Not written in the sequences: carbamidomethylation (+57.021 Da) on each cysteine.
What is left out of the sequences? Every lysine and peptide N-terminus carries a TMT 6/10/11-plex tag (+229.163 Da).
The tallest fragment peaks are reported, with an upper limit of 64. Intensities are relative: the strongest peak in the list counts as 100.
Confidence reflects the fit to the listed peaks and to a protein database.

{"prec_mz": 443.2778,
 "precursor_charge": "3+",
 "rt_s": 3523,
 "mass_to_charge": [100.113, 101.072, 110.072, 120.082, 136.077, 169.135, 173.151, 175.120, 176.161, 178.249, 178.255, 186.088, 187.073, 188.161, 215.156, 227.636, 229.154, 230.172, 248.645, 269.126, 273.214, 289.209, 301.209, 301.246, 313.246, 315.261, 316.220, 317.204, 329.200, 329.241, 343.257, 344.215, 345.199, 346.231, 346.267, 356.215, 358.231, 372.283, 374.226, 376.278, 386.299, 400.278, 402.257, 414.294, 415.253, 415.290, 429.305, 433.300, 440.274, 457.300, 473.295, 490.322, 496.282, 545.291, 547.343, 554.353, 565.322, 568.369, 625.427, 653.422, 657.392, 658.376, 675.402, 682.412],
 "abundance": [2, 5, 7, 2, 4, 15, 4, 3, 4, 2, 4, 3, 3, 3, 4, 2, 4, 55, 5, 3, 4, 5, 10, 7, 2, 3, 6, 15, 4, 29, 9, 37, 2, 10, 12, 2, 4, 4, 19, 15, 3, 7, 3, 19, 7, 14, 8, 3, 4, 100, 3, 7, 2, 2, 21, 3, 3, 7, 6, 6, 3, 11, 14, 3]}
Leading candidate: VQPVQGNK
Confidence: 99%
Modified residues: only the fixed ones
Formula: C53[13C]8H104N14[15N]2O16
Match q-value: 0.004
Source protein: Sigma54 specific transcriptional regulator, Fis family (Dhaf_4608, B8FXK8)
Observed mass: 1326.812 Da
Order not fixed by the main ion series: none
Peak annotations: 376.278 (y1), 490.322 (y2), 547.343 (y3), 675.402 (y4), 329.241 (b1), 457.300 (b2), 554.353 (b3), 653.422 (b4), 473.295 (y2-NH3), 657.392 (y4-H2O), 658.376 (y4-NH3), 440.274 (b2-NH3), 301.246 (a1), 429.305 (a2), 625.427 (a4), 101.072 (imm Q), 230.172 (tag ion)

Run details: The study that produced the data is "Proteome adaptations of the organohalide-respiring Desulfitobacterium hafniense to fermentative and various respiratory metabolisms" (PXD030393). Organism(s): Desulfitobacterium hafniense DCB-2. Recorded for this sample: strain: DCB-2; material: cells; extract: OFF-Gel peptide fraction; fraction: 12. The peptides result from digestion with trypsin. Acquisition details: instrument Orbitrap Fusion Lumos, fragmentation HCD.